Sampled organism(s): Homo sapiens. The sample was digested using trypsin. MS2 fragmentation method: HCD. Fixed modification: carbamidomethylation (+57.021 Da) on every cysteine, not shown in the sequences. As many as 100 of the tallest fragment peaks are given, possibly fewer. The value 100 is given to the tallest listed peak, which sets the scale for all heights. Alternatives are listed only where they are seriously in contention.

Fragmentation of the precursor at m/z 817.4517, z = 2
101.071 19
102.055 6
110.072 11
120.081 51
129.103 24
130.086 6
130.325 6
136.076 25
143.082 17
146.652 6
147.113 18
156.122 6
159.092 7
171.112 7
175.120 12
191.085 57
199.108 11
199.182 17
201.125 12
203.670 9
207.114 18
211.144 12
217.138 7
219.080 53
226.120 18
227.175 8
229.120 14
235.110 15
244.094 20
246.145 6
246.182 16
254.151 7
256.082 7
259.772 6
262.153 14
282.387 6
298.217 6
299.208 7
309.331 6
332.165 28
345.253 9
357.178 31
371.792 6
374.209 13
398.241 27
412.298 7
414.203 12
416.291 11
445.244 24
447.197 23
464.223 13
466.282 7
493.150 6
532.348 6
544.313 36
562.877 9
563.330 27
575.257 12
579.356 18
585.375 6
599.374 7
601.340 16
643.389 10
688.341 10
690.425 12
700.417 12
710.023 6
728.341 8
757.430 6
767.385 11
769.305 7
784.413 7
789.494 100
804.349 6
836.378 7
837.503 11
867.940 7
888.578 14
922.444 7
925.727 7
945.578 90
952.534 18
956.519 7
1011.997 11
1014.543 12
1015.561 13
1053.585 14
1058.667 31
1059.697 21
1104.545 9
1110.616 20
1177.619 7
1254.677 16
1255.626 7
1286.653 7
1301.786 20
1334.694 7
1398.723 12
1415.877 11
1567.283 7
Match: SMLDQLGVPLYAVVK isolated at M+1 (very likely)
Mods: none | Chemical formula: C75H125N17O21S | Theoretical neutral mass: 1631.8957 Da | Share of listed intensity explained: 44% | Bonds covered: 12 of 14 | Protein's organism: Homo sapiens | Neutral mass: 1632.889 Da (M+1 peak) | Stretches of unproven order: S1-M2, P9-L10
Fragment annotation: Q immonium 101.071 | y1-H2O 129.103 | y1-NH3 130.086 | Y immonium 136.076 | y1 147.113 | a2 191.085 | b2 219.080 | y2 246.182 | GVP internal 254.151 | b3 332.165 | y3 345.253 | LDQ internal 357.178 | PLY internal 374.209 | QLGV internal 398.241 | DQLG internal 414.203 | y4 416.291 | b4 447.197 | b5 575.257 | y5 579.356 | PLYAVV internal 643.389 | b6 688.341 | b7-NH3 728.341 | y7 789.494 | y8 888.578 | y9 945.578 | y10 1058.667